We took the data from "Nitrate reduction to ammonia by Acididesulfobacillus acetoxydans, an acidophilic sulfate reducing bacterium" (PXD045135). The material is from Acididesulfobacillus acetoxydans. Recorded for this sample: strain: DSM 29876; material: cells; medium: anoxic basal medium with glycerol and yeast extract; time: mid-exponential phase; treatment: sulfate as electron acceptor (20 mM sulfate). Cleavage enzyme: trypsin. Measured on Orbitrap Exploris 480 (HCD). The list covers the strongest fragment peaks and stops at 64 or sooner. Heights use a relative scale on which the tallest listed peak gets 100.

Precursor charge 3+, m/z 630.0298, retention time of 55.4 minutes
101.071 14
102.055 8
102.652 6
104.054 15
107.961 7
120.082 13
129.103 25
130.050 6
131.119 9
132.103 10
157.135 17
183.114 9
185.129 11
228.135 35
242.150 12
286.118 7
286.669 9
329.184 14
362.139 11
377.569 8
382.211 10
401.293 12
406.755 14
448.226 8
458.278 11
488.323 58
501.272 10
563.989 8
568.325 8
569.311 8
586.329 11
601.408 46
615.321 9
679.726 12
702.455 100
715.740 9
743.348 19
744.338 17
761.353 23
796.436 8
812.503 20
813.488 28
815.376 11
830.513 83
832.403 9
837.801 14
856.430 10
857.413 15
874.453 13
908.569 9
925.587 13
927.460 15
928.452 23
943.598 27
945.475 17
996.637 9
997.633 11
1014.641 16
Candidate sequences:
- LNTATMELALQTLSRIL (confidence 99%)
Molecular formula: C82H146N22O26S
Share of listed intensity explained: 76%
Bond coverage: 12 of 16
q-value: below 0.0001
Marked peaks: y6+ 702.455, y7+ 830.513, y4+ 488.323, y5+ 601.408, b2+ 228.135, y7-NH3+ 813.488, y8+ 943.598, b7+ 761.353, b9-NH3+ 928.452, y7-H2O+ 812.503, b7-H2O+ 743.348, b7-NH3+ 744.338, int(LA-CO) 157.135, b9+ 945.475, y9+ 1014.641, b9-H2O+ 927.460, b8-NH3+ 857.413, immonium M 104.054, y7-H2O++ 406.755, b3+ 329.184, immonium Q 101.071, y8-H2O+ 925.587, b8+ 874.453, y3+ 401.293, int(LQ) 242.150, int(TLSR) 458.278, int(LA) 185.129, int(TME) 362.139, b8-H2O+ 856.430, b5+ 501.272, y1+ 132.103, b4-H2O+ 382.211, y9-H2O+ 996.637, immonium E 102.055